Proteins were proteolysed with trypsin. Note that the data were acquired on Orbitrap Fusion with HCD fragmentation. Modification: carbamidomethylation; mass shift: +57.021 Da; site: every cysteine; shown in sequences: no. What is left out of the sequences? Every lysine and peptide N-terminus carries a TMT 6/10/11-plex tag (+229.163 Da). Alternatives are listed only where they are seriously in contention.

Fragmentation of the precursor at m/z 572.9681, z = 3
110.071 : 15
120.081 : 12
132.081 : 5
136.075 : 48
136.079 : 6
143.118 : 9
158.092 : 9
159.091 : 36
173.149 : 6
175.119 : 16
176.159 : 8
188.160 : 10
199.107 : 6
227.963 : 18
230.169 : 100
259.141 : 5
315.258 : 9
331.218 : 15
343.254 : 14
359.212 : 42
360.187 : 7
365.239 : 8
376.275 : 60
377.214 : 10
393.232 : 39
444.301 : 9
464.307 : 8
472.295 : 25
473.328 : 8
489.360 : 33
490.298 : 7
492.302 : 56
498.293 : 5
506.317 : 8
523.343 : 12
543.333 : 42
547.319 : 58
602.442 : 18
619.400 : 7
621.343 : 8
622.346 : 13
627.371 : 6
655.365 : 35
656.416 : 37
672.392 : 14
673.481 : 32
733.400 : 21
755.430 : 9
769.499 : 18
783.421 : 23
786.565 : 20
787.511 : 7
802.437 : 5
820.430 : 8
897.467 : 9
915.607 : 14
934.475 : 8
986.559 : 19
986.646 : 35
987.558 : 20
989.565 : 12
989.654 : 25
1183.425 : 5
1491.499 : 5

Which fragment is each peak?
175.119,y1
377.214,y3
490.298,y4
547.319,y5
733.400,y6
820.430,y7
934.475,y8
393.232,b1
492.302,b2
655.365,b3
783.421,b4
897.467,b5
158.092,y1-17
259.141,y2-17
360.187,y3-17
365.239,a1
464.307,a2
627.371,a3
755.430,a4
136.075,imm Y
159.091,imm W
230.169,cleaved tag

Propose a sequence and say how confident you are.
YVYQNSWGITTR (confidence 0.99)

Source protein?
Bifunctional glutamate/proline--tRNA ligase (GluProRS, P28668), residues 1467 to 1478 (not unique: other genes encoding it, 1).

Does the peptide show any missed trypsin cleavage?
The peptide contains none.